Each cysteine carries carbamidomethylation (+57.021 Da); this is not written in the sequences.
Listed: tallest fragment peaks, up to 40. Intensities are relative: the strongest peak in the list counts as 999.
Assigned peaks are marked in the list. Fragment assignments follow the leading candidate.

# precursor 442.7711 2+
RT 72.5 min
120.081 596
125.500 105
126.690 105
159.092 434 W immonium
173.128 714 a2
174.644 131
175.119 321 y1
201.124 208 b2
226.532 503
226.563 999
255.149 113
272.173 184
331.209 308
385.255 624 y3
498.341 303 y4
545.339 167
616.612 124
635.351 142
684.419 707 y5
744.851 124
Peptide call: SLWLPIR
Certainty: high, 98%
Other possibilities: none close
Bond coverage: 4 of 6
Precursor neutral mass: 883.528 Da

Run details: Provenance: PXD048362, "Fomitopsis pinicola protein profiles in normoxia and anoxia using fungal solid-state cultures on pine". Sample organism: Fomitopsis pinicola. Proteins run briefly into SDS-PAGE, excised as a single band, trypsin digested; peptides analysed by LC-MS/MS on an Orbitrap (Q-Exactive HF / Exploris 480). Digestion was done with trypsin. Source instrument: Orbitrap Exploris 480.